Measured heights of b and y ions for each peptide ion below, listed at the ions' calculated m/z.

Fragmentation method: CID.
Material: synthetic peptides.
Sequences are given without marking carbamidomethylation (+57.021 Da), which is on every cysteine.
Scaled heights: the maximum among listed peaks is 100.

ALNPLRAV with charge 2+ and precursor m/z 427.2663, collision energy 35
(185.128,25) = b2
(189.123,3) = y2
(278.184,3) = y5(2+)
(299.171,40) = b3
(333.208,1) = b6(2+)
(335.206,87) = y6(2+)
(345.224,4) = y3
(368.727,5) = b7(2+)
(391.748,2) = y7(2+)
(396.224,2) = b4
(458.309,3) = y4
(509.308,2) = b5
(555.361,100) = y5
(665.409,4) = b6
(669.404,64) = y6
(736.446,3) = b7

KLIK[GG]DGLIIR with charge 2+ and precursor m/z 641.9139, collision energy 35
(242.186,4) = b2
(288.203,10) = y2
(355.270,10) = b3
(401.287,14) = y3
(464.782,20) = y7(2+)
(498.316,2) = b8(2+)
(514.371,6) = y4
(521.324,43) = y8(2+)
(554.858,2) = b9(2+)
(571.393,100) = y5
(577.866,47) = y9(2+)
(597.408,22) = b4
(686.420,69) = y6
(712.435,45) = b5
(769.457,3) = b6
(882.541,8) = b7
(928.557,70) = y7
(995.625,12) = b8
(1041.641,55) = y8
(1108.709,16) = b9
(1154.726,35) = y9

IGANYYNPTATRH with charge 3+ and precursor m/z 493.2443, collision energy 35
(156.077,2) = y1
(171.113,8) = b2
(242.150,5) = b3
(242.635,2) = y4(2+)
(312.178,2) = y2
(341.685,30) = y6(2+)
(356.193,8) = b4
(398.707,17) = y7(2+)
(413.226,13) = y3
(480.238,26) = y8(2+)
(484.263,67) = y4
(519.256,8) = b5
(561.770,30) = y9(2+)
(585.310,7) = y5
(618.791,22) = y10(2+)
(654.310,69) = y11(2+)
(661.828,13) = b12(2+)
(682.320,100) = b6
(796.362,9) = b7

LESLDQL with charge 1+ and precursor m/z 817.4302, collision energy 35
(243.134,8) = b2
(260.160,6) = y2
(330.166,8) = b3
(375.187,14) = y3
(443.250,6) = b4
(488.271,9) = y4
(558.277,62) = b5
(575.304,67) = y5
(686.336,100) = b6
(704.346,10) = y6

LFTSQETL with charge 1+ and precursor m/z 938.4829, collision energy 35
(362.207,8) = b3
(449.239,2) = b4
(490.251,10) = y4
(577.298,45) = b5
(678.330,52) = y6
(706.341,89) = b6
(807.388,100) = b7
(825.399,10) = y7

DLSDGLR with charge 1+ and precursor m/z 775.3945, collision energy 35
(345.224,74) = y3
(460.251,2) = y4
(488.199,2) = b5
(547.283,3) = y5
(601.283,2) = b6
(660.367,100) = y6

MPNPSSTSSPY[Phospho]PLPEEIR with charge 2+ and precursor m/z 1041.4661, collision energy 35
(343.143,3) = b3
(417.246,5) = y3
(440.196,1) = b4
(527.228,6) = b5
(546.288,2) = y4
(597.284,4) = y9(2+)
(614.260,3) = b6
(640.800,1) = y10(2+)
(643.341,44) = y5
(684.316,1) = y11(2+)
(715.308,6) = b7
(756.425,2) = y6
(778.356,3) = y13(2+)
(802.340,4) = b8
(821.872,3) = y14(2+)
(853.478,54) = y7
(870.398,17) = y15(2+)
(889.372,18) = b9
(927.419,17) = y16(2+)
(975.946,8) = y17(2+)
(986.425,2) = b10
(1096.507,7) = y8
(1193.560,100) = y9
(1229.454,10) = b11
(1280.592,36) = y10
(1326.507,1) = b12
(1367.624,20) = y11
(1439.591,19) = b13
(1468.672,14) = y12
(1536.644,2) = b14
(1555.704,10) = y13
(1642.736,3) = y14
(1665.687,2) = b15
(1739.789,15) = y15
(1794.729,2) = b16
(1853.832,1) = y16
(1907.813,3) = b17

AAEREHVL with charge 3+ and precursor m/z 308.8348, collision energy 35
(132.102,4) = y1
(143.081,10) = b2
(184.618,1) = y3(2+)
(231.170,19) = y2
(272.124,2) = b3
(279.138,3) = b5(2+)
(327.190,7) = y5(2+)
(347.667,18) = b6(2+)
(368.229,2) = y3
(391.711,88) = y6(2+)
(397.201,19) = b7(2+)
(427.230,100) = y7(2+)
(428.225,38) = b4

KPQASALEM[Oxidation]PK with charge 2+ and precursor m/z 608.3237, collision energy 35
(226.155,32) = b2
(244.166,24) = y2
(256.645,1) = b5(2+)
(354.214,4) = b3
(391.201,18) = y3
(425.251,5) = b4
(486.745,12) = b9(2+)
(495.750,3) = y9(2+)
(512.283,45) = b5
(520.244,9) = y4
(535.271,13) = b10(2+)
(544.276,100) = y10(2+)
(583.320,6) = b6
(633.328,9) = y5
(696.404,8) = b7
(704.365,9) = y6
(791.397,24) = y7
(825.446,33) = b8
(862.434,45) = y8
(972.482,38) = b9
(990.492,26) = y9
(1069.535,2) = b10
(1087.545,31) = y10